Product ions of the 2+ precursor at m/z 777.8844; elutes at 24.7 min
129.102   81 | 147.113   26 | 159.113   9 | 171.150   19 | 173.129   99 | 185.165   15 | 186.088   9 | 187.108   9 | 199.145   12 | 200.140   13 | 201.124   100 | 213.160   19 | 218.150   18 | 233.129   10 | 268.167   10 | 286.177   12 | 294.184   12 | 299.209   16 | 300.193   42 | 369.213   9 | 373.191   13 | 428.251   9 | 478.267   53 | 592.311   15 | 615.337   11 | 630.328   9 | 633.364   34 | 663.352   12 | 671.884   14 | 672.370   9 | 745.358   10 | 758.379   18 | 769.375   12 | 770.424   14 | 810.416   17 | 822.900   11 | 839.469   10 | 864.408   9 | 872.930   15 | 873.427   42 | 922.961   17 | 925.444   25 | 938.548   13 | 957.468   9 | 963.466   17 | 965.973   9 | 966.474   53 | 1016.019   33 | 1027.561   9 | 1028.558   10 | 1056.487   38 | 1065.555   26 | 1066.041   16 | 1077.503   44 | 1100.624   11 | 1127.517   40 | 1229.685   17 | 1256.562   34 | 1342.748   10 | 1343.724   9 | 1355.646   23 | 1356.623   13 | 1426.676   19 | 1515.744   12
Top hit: KAVEAMDFANPYAK
Match probability: 0.99
Elemental formula: C70H107N17O21S
Monoisotopic mass: 1553.7548 Da
Backbone bonds with an ion: 12 of 13
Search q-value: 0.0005
From protein: F420-dependent methylenetetrahydromethanopterin dehydrogenase (mtd, Q6M099)
Protein positions: 181-194
Species: Methanococcus maripaludis
Neutral mass: 1553.754 Da
Specificity: one end was not made by the enzyme
Order not fixed by the main ion series: P11-Y12
Labelled peaks: y1 = 147.113; y2 = 218.150; y4 = 478.267; y5 = 592.311; y6 = 663.352; y7 = 810.416; y8 = 925.444; y9 = 1056.487; y10 = 1127.517; y11 = 1256.562; y12 = 1355.646; y13 = 1426.676; b2 = 200.140; b3 = 299.209; b4 = 428.251; b6 = 630.328; b7 = 745.358; b9 = 963.466; b10 = 1077.503; y1-H2O = 129.102; y2-NH3 = 201.124; p-NH3^2+ = 769.375

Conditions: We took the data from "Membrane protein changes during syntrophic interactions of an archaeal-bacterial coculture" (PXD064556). Organisms in this study: Nitratidesulfovibrio vulgaris str. Hildenborough and Methanococcus maripaludis S2. Recorded for this sample: treatment: monoculture; material: whole cells; medium: CCMA medium, anaerobic, 37 °C; time: stationary phase. enzyme=trypsin. Instrument: Orbitrap Exploris 480; fragmentation: HCD.